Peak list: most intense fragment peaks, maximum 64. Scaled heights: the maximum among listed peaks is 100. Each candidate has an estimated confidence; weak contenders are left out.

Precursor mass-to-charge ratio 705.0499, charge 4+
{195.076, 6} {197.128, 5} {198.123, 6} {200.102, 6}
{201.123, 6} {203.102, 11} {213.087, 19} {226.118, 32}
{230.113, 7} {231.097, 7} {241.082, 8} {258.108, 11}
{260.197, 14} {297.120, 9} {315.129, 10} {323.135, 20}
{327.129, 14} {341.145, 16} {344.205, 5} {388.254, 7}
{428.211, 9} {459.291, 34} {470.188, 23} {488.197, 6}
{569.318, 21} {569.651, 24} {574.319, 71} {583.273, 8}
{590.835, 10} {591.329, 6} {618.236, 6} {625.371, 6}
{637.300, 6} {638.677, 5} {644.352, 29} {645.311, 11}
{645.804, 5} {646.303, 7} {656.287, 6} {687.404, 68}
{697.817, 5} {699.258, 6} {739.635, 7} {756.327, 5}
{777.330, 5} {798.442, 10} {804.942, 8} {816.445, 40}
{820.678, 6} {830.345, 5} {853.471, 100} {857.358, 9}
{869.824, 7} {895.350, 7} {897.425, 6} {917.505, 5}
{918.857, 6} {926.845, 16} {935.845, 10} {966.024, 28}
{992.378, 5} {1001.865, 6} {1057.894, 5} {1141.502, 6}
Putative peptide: ETQELAKDEDM(+15.99)AEPDNMEIDAQIK, carrying a calcium ion in place of two protons (+37.947 Da) at an undetermined site (85%); other (15%)
What each peak is: 260.20 -> y2 | 388.25 -> y3 | 459.29 -> y4 | 574.32 -> y5 | 687.40 -> y6 | 344.21 -> y6(2+) | 816.45 -> y7 | 656.29 -> y11(2+) | 756.33 -> y13(2+) | 739.64 -> y19(3+) | 777.33 -> y20(3+) | 231.10 -> b2 | 488.20 -> b4 | 935.85 -> b16(2+) | 798.44 -> y7-H2O | 213.09 -> b2-H2O | 341.15 -> b3-H2O | 470.19 -> b4-H2O | 583.27 -> b5-H2O | 897.43 -> b8-H2O | 1141.50 -> b10-H2O | 869.82 -> b15-H2O(2+) | 926.85 -> b16-H2O(2+) | 203.10 -> a2 | 200.10 -> int(AQ) | 230.11 -> int(TQ) | 258.11 -> int(QE) | 315.13 -> int(DAQ) | 428.21 -> int(IDAQ)

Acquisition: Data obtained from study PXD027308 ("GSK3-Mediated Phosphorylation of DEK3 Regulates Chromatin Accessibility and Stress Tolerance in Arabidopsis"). Material from Arabidopsis thaliana was analysed. Conditions of this sample: material: seedling nuclei; time: 10 days old; genotype: DEK3-GFP wild type; treatment: GFP immunoprecipitation; extract: anti-GFP pull-down of cross-linked nuclear extract. Protein digestion was performed with trypsin. MS2 spectra: HCD, acquired on Q Exactive.